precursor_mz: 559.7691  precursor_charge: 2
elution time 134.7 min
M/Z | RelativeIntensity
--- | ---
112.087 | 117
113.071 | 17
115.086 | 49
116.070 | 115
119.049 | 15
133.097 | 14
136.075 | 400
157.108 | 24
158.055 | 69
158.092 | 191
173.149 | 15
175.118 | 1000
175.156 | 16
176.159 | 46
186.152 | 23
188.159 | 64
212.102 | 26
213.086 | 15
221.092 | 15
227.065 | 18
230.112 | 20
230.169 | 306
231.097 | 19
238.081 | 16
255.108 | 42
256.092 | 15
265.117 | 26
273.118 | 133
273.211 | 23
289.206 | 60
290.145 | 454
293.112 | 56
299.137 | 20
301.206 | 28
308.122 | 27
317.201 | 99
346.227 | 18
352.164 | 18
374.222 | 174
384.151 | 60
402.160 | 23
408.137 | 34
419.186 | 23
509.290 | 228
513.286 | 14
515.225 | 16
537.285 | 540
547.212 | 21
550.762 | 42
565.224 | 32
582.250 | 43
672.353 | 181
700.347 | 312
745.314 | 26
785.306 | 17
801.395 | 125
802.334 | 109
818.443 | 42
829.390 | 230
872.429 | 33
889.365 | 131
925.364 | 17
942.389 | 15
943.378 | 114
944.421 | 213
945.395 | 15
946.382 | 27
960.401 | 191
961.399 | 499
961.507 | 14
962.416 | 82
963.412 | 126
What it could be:
  [+229.1629]-SGYYEDR [0.99]
Precursor error: -0.6 ppm
Matched intensity: 72%
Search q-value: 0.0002
Precursor neutral mass: 1117.524 Da
Assigned peaks: {"112.09": "Imm-R-NH3", "136.08": "Imm-Y", "157.11": "y1-H2O", "158.09": "y1-NH3", "175.12": "y1", "221.09": "GY internal", "230.17": "intact tag", "265.12": "YE-CO internal", "273.12": "y2-NH3", "289.21": "a1", "290.15": "y2", "293.11": "YE internal", "317.20": "b1", "346.23": "a2", "374.22": "b2", "384.15": "GYY internal", "402.16": "y3-NH3", "408.14": "YED internal", "419.19": "y3", "509.29": "a3", "537.29": "b3", "550.76": "precursor-H2O 2+", "565.22": "y4-NH3", "582.25": "y4", "672.35": "a4", "700.35": "b4", "745.31": "y5", "785.31": "y6-NH3", "801.40": "a5", "802.33": "y6", "829.39": "b5", "944.42": "b6"}

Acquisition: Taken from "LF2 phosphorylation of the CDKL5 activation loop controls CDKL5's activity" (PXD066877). The sample was taken from Chlamydomonas reinhardtii. Conditions of this sample: method: TMT 6-plex, Q Exactive Plus. The sample was digested using trypsin. Fragmentation by HCD.